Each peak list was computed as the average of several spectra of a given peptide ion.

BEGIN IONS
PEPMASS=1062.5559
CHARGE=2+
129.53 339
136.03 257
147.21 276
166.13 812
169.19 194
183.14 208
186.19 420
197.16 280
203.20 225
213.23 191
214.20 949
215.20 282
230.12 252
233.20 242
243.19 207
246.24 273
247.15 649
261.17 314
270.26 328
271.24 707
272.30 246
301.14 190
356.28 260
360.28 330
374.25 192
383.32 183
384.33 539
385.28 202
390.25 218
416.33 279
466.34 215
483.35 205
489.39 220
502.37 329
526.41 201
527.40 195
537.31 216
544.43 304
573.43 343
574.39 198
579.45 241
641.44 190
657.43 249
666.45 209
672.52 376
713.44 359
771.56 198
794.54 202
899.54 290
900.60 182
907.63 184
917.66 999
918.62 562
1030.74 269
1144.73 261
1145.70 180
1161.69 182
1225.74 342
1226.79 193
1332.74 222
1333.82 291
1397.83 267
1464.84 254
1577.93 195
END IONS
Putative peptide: VM[Oxidation]LETDFQNLPYLQAVVK (confident)
Formula: C97H154N22O29S | Theoretical neutral mass: 2123.0973 Da | Backbone bonds with an ion: 11 of 17 | Order not fixed by the main ion series: V1-M2, T5-Q8, P11-Y12, A15-V16
Matched peaks:
imm(Y): 136.03
y1: 147.21
b2-NH3: 230.12
y2: 246.24
b2: 247.15
b3: 360.28
y4: 416.33
b4: 489.39
y5-H2O: 526.41
y5: 544.43
y6: 657.43
y8-H2O: 899.54
y8: 917.66
y8 M+1: 918.62
y9: 1030.74
y10: 1144.73
y10 M+1: 1145.70

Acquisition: Organism: Zea mays. The experiment used HCD for fragmentation. The fragment scans are low resolution (about ±0.5 m/z).